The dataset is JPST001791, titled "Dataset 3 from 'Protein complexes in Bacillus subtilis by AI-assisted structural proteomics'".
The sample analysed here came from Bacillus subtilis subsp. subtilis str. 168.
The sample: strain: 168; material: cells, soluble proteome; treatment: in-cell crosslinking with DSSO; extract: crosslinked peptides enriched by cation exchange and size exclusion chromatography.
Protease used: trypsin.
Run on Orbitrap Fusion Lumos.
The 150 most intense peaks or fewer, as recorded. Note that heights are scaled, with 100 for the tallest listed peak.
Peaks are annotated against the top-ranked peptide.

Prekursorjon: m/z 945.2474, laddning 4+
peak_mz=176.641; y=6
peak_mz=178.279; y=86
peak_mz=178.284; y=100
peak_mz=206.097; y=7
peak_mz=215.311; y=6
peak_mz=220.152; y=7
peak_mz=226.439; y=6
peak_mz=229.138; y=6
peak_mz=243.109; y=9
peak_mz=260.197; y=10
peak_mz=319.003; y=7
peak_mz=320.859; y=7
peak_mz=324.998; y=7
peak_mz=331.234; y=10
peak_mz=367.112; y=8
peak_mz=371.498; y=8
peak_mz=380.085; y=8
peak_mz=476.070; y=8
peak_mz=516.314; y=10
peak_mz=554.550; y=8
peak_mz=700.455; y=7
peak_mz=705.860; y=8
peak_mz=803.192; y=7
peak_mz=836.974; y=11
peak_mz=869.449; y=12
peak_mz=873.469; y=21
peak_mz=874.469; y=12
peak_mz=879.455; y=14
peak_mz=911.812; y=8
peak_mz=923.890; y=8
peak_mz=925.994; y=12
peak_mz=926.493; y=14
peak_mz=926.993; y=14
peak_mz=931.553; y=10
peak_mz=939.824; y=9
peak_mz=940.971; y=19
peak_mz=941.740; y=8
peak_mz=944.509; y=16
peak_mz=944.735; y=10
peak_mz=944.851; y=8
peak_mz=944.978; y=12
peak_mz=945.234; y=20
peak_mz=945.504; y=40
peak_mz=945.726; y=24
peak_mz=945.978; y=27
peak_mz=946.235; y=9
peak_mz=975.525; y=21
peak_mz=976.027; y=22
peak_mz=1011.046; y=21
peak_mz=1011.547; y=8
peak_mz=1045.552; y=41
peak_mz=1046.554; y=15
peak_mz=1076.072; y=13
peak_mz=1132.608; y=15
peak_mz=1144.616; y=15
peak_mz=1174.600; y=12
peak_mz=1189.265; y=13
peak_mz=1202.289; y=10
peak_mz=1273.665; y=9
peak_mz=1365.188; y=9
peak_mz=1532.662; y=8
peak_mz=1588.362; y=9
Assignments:
- y2+ +LK, 260.197
- y3+ +A, 331.234
- y5+ +NA, 516.314
- y8+ +EEV, 873.469
- y10+ +TA, 1045.552
- y11+ +V, 1144.616
- y12+ +E, 1273.665
- y16++, 879.455
- b14++, 705.860
- b17++ +LVD, 869.449
- b18++ +L, 925.994
- b19++ +V, 975.525
- b20++ +A, 1011.046
- y8+ isotope, 874.469
- b18++ isotope, 926.493
- b18++ 2nd isotope, 926.993
- b19++ isotope, 976.027
- b20++ isotope, 1011.547
- y10+ isotope, 1046.554
Sequence: LNGGAM[Oxidation]RVPTPNVSLVDLVAELNQEVTAEEVNAALK, 90%
Mods: oxidation on M6
Formula: C162H273N45O56S
Matched intensity: 31%
Cleavages seen: 12 of 35
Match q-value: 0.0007
Protein match: Glyceraldehyde-3-phosphate dehydrogenase 1 (gapA, P09124)
Protein positions: 227-262
Neutral mass: 3776.960 Da
Order not shown by the fragments: L1-S14, L15-D17, E21-Q24, T27-A28, E29-V31, N32-A33, L35-K36